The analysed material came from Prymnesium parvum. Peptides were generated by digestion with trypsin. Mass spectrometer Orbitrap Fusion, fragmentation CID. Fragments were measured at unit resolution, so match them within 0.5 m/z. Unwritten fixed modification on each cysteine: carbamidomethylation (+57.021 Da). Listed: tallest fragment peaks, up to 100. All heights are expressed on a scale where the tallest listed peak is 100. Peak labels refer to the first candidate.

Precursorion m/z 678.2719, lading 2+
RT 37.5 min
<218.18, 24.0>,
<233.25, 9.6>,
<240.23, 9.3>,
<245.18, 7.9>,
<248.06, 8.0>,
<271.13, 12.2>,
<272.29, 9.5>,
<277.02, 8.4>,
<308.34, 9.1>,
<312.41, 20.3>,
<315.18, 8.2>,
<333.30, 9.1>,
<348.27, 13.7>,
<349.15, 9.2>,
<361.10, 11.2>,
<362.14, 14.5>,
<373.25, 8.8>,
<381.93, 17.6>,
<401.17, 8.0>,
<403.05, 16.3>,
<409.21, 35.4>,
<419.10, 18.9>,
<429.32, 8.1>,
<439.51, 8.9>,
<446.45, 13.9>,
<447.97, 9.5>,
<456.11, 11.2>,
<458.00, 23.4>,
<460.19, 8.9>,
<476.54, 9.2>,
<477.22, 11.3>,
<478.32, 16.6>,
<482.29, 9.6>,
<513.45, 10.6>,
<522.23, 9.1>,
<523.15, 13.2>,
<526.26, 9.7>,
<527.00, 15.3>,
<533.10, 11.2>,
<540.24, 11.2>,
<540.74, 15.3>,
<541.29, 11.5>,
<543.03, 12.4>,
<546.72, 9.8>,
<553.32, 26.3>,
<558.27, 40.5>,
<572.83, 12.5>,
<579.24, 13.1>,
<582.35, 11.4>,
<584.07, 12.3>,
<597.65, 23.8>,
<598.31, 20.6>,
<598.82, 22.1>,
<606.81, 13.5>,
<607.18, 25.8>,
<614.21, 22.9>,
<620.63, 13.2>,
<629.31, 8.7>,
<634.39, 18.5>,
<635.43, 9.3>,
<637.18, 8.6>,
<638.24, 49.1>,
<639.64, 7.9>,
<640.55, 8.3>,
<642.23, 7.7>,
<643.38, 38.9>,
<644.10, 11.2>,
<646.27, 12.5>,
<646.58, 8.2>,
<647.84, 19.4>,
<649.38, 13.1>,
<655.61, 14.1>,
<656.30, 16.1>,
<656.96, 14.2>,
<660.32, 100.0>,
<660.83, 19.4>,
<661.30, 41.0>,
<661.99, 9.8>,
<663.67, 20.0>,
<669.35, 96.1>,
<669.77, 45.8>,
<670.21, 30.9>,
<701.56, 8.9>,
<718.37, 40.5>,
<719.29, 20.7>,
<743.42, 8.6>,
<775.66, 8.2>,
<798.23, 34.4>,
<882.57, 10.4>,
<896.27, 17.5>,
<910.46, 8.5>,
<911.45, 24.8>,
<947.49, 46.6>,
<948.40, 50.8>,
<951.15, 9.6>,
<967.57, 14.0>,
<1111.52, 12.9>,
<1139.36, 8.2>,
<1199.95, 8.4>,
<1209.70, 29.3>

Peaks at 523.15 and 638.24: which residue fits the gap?
The gap is 115.09, which matches aspartate (D), residue mass 115.03.

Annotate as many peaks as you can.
[(669.35, "parent-H2O 2+"), (638.24, "b5"), (947.49, "y8"), (718.37, "y6"), (558.27, "y5"), (409.21, "b3"), (798.23, "b6"), (218.18, "y2"), (719.29, "y6 M+1"), (606.81, "y10 2+"), (523.15, "b4"), (541.29, "y5-NH3")]

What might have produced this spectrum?
* [Formyl]-DQHNDCPGWAK | 85%
* anything else | 15%

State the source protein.
ShKT domain-containing protein (AB1Y20_010548, A0AB34IRD8), residues 141 to 151.

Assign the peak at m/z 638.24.
It is b5 at m/z 638.24: the first 5 residues (DQHND), charge 1+.